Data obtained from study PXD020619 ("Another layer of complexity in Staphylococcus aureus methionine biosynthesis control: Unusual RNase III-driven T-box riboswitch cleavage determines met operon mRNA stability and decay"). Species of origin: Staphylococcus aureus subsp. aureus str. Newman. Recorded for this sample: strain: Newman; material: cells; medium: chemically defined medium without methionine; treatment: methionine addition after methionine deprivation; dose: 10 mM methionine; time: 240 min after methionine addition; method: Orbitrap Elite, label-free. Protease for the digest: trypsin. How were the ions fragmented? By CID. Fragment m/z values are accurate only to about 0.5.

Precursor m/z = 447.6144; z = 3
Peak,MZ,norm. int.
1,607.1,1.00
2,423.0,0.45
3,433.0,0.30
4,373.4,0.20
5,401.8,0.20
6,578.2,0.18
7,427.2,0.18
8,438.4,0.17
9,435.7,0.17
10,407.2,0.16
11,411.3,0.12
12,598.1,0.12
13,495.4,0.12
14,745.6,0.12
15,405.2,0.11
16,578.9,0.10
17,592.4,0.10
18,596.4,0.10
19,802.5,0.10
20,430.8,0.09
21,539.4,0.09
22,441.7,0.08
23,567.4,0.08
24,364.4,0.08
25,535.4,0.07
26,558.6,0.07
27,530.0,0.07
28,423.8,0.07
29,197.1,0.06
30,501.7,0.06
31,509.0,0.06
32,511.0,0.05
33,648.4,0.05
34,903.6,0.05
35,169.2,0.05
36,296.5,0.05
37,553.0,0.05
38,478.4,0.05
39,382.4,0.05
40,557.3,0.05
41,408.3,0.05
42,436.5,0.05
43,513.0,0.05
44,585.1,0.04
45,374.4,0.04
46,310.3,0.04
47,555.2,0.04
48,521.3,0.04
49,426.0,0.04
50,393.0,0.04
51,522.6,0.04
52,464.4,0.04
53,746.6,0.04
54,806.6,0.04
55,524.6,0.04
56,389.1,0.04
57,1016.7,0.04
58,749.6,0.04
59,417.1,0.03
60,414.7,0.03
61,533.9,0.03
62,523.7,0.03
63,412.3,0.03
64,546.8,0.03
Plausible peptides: {"KPVITPIK(+57.02)PYK": "40%", "(+57.02)-KPVITPIKPYK": "20%", "K(+57.02)PVITPIKPYK": "5%"}
Assigned peaks for the leading candidate:
m/z 407.2: y3
m/z 592.4: y4
m/z 802.5: y6
m/z 401.8: y6++
m/z 903.6: y7
m/z 1016.7: y8
m/z 509.0: y8++
m/z 558.6: y9++
m/z 607.1: y10++
m/z 405.2: y10+++
m/z 438.4: b4
m/z 539.4: b5
m/z 749.6: b7
m/z 521.3: b5-H2O
m/z 598.1: b10++ or y10-H2O++
m/z 441.7: parent-H2O+++
m/z 408.3: y3 isotope